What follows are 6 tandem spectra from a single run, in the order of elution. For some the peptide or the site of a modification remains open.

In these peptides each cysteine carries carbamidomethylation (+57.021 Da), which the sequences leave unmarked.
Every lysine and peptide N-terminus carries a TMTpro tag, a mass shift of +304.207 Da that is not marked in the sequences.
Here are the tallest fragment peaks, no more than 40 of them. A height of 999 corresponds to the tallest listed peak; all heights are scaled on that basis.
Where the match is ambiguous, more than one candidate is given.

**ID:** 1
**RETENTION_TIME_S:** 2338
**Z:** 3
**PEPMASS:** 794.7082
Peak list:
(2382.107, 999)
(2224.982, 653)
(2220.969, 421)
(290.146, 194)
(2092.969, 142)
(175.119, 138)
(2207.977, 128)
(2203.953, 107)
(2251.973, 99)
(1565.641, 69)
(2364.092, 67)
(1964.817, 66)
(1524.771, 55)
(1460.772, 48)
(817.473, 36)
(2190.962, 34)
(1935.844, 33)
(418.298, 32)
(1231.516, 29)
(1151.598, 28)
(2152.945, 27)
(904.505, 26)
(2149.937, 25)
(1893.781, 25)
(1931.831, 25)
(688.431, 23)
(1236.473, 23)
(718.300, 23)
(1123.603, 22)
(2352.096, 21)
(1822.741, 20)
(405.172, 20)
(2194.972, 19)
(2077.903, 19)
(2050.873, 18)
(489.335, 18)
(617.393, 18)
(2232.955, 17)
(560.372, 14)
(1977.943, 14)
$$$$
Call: unknown

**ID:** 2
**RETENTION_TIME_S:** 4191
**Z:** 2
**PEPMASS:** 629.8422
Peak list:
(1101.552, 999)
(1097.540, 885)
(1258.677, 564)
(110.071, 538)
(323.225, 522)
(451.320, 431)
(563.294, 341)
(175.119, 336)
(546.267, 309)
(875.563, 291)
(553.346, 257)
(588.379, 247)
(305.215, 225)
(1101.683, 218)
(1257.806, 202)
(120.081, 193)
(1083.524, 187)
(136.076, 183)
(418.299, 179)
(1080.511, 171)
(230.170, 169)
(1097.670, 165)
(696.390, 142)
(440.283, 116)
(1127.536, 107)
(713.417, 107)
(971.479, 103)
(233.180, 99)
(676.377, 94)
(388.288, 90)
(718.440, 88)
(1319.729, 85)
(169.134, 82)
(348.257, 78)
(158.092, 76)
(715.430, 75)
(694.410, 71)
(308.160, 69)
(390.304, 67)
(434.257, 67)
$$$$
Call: LYDW(+31.99)GLR [90%]
Fragment assignments: 136.076 immonium Y; 158.092 y1-NH3; 175.119 y1; 305.215 cleaved tag; 390.304 a1; 418.299 b1; 546.267 y4-NH3; 563.294 y4; 696.390 b3; 971.479 b5; 1258.677 parent

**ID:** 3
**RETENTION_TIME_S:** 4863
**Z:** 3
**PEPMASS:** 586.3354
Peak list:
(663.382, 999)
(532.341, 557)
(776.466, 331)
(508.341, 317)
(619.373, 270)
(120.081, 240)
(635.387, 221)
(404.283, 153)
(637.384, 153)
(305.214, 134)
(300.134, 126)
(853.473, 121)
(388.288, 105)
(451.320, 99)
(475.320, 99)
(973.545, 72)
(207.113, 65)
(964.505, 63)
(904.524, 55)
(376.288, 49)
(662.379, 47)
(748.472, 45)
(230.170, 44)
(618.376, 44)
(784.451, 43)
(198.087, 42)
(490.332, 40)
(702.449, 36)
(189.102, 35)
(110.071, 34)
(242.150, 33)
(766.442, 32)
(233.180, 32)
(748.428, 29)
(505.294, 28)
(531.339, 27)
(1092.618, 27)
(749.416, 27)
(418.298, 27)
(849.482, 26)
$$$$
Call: no reliable match

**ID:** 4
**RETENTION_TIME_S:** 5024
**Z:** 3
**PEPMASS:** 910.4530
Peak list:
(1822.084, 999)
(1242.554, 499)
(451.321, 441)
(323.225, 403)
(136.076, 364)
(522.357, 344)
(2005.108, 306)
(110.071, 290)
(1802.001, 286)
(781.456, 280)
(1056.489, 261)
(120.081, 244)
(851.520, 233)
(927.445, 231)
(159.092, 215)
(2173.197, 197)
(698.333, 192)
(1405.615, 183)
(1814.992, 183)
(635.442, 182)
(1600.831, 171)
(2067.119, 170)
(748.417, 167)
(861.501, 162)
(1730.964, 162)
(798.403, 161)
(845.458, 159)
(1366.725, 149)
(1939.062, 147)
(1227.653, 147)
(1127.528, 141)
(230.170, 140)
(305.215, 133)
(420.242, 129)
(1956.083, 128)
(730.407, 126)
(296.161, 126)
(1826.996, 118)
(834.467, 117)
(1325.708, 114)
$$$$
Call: YDDVEEAN(+0.98)YFQQASELAK [45%]; or YDDVEEANYFQ(+0.98)QASELAK [10%]; or YDDVEEANYFQQ(+0.98)ASELAK [5%]
Fragment assignments (first sequence): 120.081 immonium F; 136.076 immonium Y; 305.215 cleaved tag; 451.321 y1; 522.357 y2; 635.442 y3; 698.333 b3; 851.520 y5

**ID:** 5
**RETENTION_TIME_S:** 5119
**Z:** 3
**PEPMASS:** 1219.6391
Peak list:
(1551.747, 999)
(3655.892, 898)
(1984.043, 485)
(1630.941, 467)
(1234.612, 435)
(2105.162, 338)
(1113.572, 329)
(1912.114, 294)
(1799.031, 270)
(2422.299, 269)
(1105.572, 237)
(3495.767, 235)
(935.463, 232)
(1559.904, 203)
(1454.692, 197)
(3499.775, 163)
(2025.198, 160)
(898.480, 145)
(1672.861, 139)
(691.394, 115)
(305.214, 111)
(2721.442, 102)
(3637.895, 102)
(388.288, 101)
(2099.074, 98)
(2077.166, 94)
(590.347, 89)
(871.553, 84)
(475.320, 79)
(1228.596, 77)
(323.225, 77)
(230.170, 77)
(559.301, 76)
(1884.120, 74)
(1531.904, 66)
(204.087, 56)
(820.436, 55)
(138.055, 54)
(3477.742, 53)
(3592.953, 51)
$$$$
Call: GLTDEDGLEPIIDKPPEDSQPLEMVGPR selected as M+1 [98%]
Fragment assignments: 305.214 cleaved tag; 475.320 b2; 559.301 y5; 691.394 b4; 820.436 b5; 871.553 internal PIIDK; 898.480 y8; 935.463 b6; 1105.572 b8; 1113.572 y10; 1228.596 y11; 1234.612 b9; 1454.692 y13; 1551.747 y14; 1672.861 b13; 1984.043 y15; 2077.166 a14; 2099.074 y16; 2105.162 b14; 2422.299 y19; 2721.442 y22; 3655.892 parent

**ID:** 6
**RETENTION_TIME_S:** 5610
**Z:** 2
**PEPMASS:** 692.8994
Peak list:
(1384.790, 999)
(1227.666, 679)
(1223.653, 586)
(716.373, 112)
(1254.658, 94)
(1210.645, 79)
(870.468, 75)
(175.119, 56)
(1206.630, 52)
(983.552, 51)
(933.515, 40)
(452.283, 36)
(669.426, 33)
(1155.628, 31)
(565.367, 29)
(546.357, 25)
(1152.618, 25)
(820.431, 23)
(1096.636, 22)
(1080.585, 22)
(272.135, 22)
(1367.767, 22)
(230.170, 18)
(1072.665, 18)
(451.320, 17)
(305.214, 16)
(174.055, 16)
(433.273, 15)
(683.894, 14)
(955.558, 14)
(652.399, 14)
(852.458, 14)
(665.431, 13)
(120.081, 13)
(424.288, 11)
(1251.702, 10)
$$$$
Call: FLSW(+31.99)ILNR [90%]
Fragment assignments: 120.081 immonium F; 175.119 y1; 272.135 y2-NH3; 305.214 cleaved tag; 424.288 a1; 452.283 b1; 565.367 b2; 652.399 b3; 683.894 parent-H2O²⁺; 716.373 y5-NH3; 820.431 y6; 852.458 b4-H2O; 870.468 b4; 933.515 y7; 955.558 a5; 983.552 b5; 1096.636 b6; 1384.790 parent

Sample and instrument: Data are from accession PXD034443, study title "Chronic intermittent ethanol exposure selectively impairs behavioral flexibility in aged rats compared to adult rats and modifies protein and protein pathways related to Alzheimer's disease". Sample: Rattus norvegicus. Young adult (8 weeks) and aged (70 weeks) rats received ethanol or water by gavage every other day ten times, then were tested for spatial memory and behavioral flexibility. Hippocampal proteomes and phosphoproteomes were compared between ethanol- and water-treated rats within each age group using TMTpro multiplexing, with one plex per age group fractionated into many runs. The sample: material: hippocampus; time: aged (70 weeks old at start); tmt mix: ethanol gavage and water gavage rats; fraction: 13. Digestion: trypsin. The instrument used was Q Exactive HF.